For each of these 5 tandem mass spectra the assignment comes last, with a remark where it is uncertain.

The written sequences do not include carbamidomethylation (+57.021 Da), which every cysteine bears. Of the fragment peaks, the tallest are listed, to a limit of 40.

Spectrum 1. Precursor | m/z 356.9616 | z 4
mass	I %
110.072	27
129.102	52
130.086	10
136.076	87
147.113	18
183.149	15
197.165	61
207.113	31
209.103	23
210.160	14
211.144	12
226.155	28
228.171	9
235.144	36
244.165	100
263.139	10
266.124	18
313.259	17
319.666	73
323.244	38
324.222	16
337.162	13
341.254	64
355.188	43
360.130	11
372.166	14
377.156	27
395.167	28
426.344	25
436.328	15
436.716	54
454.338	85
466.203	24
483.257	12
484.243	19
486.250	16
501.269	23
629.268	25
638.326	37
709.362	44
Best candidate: KVLIVYAHQEPK [99%]
Monoisotopic mass: 1423.8187 Da | Matched intensity: 87%
Fragment assignments: 147.113: y1+ | 244.165: y2+ | 501.269: y4+ | 638.326: y5+ | 319.666: y5++ | 709.362: y6+ | 355.188: y6++ | 436.716: y7++ | 486.250: y8++ | 228.171: b2+ | 341.254: b3+ | 454.338: b4+ | 129.102: y1-H2O+ | 130.086: y1-NH3+ | 226.155: y2-H2O+ | 483.257: y4-H2O+ | 484.243: y4-NH3+ | 210.160: b2-H2O+ | 211.144: b2-NH3+ | 323.244: b3-H2O+ | 436.328: b4-H2O+ | 313.259: a3+ | 426.344: a4+ | 209.103: internal-AH | 235.144: internal-VY-CO | 263.139: internal-VY | 266.124: internal-HQ | 337.162: internal-AHQ | 372.166: internal-YAH | 377.156: internal-HQE-H2O | 395.167: internal-HQE | 466.203: internal-AHQE | 110.072: immonium H | 136.076: immonium Y

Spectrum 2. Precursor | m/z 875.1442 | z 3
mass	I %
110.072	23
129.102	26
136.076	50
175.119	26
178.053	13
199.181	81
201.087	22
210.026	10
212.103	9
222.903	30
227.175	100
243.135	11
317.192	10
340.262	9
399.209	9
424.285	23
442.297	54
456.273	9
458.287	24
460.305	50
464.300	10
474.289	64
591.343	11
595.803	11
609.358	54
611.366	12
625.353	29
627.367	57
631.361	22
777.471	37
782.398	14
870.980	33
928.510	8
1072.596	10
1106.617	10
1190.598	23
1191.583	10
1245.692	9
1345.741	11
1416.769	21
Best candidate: LLLENNANPNLATTAGHTPLHIAAR at M+1 [90%]
Monoisotopic mass: 2621.4038 Da | Matched intensity: 34%
Fragment assignments: 175.119: y1+ | 317.192: y3+ | 777.471: y7+ | 1072.596: y10+ | 1345.741: y13+ | 1416.769: y14+ | 870.980: y17++ | 227.175: b2+ | 340.262: b3+ | 199.181: a2+ | 110.072: immonium H

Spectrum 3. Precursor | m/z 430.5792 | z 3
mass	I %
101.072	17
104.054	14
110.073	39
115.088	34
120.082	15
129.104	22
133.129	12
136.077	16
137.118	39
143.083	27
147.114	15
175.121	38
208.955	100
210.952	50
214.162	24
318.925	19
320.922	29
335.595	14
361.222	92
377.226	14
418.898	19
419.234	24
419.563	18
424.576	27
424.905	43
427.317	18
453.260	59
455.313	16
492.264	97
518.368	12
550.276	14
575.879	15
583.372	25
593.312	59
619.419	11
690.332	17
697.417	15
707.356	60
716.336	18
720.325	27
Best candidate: RKGLQNTMSVR [99%]
Monoisotopic mass: 1288.7034 Da | Matched intensity: 44%
Fragment assignments: 175.121: y1+ | 361.222: y3+ | 492.264: y4+ | 593.312: y5+ | 707.356: y6+ | 455.313: b4+ | 583.372: b5+ | 697.417: b6+ | 690.332: y6-NH3+ | 427.317: a4+ | 424.576: precursor-H2O+++ | 424.905: precursor-NH3+++ | 101.072: immonium Q | 104.054: immonium M

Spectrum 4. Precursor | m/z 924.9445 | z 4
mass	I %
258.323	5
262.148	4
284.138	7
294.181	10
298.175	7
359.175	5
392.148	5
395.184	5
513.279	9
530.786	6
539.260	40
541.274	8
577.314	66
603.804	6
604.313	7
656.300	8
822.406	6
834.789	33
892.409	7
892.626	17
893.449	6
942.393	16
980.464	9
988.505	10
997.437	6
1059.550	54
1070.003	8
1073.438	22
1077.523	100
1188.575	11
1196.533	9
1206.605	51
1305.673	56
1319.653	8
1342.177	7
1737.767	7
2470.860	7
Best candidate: KIGYNPDTVAFVPISGWN[Deamidated]GDNMLEPSANMPWFK [65%] / KIGYNPDTVAFVPISGWNGDN[Deamidated]MLEPSANMPWFK [25%]
Fragment assignments for the first candidate: 294.181: y2+ | 577.314: y4+ | 822.406: y6+ | 893.449: y7+ | 980.464: y8+ | 1077.523: y9+ | 539.260: y9++ | 1319.653: y11+ | 1196.533: y21++ | 988.505: b9+ | 1059.550: b10+ | 1206.605: b11+ | 603.804: b11++ | 1305.673: b12+ | 284.138: internal-PW | 298.175: internal-PIS | 359.175: internal-NML | 541.274: internal-PISGW | 656.300: internal-PISGWN[Deamidated]

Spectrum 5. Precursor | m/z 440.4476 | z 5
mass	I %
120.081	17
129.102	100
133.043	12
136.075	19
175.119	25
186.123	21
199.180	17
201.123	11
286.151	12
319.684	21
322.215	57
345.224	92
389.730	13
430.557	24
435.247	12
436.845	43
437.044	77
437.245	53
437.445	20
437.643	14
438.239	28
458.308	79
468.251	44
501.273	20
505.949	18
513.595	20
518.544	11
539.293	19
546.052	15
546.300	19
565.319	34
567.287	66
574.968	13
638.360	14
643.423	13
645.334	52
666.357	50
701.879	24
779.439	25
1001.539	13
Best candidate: QGIREVILCKDQDGKIGLR [99%]
Monoisotopic mass: 2197.2001 Da | Matched intensity: 76%
Fragment assignments: 175.119: y1+ | 345.224: y3+ | 458.308: y4+ | 643.423: y6+ | 322.215: y6++ | 1001.539: y9+ | 501.273: y9++ | 565.319: y10++ | 645.334: y11++ | 430.557: y11+++ | 701.879: y12++ | 468.251: y12+++ | 505.949: y13+++ | 438.239: b11+++ | 435.247: y8-NH3++ | 567.287: b5-NH3+ | 666.357: b6-NH3+ | 779.439: b7-NH3+ | 389.730: b7-H2O++ | 436.845: precursor-H2O^5 | 437.044: precursor-NH3^5 | 186.123: internal-GK | 286.151: internal-RE | 133.043: immonium C(cam) | 437.245: precursor-NH3^5 M+1 | 437.445: precursor-NH3^5 M+2 | 437.643: precursor-NH3^5 M+3

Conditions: Sample origin: Homo sapiens. Digestion enzyme: trypsin. Fragmentation was done with HCD.